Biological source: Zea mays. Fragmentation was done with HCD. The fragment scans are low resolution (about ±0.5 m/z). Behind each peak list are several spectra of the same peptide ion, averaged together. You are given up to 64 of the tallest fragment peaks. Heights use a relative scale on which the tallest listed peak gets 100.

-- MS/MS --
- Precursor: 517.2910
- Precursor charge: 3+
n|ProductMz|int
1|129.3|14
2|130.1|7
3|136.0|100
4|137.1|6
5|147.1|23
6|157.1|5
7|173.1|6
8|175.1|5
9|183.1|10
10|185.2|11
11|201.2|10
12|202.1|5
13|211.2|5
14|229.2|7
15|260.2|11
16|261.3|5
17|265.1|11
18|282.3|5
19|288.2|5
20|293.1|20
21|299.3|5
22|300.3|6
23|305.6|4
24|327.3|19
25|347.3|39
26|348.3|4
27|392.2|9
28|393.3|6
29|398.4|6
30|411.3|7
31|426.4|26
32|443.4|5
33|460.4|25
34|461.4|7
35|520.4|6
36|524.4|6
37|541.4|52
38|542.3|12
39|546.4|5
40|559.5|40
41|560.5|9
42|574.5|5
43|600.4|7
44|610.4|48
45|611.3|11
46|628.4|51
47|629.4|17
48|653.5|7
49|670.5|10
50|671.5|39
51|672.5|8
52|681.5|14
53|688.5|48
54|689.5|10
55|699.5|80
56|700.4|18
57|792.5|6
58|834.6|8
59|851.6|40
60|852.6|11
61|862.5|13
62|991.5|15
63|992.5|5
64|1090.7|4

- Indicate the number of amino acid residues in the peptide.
  The peptide is 14 residues long.

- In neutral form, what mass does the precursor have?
  First m/z − 1.00728, then × 3: 1548.851 Da.

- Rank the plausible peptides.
  RAVVDSAYEVISLK [99%]

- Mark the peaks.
  y1+ +K = 147.1; y2+ +L = 260.2; y3+ +S = 347.3; y4+ +I = 460.4; y5+ +V = 559.5; y6+ +E = 688.5; y7+ +Y = 851.6; b3+ +RAV = 327.3; b5+ +VD = 541.4; b6+ +S = 628.4; b7+ +A = 699.5; b8+ +Y = 862.5; b9+ +E = 991.5; b10+ +V = 1090.7; y4-NH3+ = 443.4; y6-H2O+ = 670.5; b2-NH3+ = 211.2; b5-NH3+ = 524.4; b6-H2O+ = 610.4; b7-H2O+ = 681.5; a3+ = 299.3; a4+ = 398.4; a6+ = 600.4; b4+ or y7++ = 426.4; Imm-Y = 136.0; y4+ M+1 = 461.4; b5+ M+1 = 542.3; y5+ M+1 = 560.5; b6-H2O+ M+1 = 611.3; b6+ M+1 = 629.4; y6+ M+1 = 689.5; b7+ M+1 = 700.4; y7+ M+1 = 852.6; b9+ M+1 = 992.5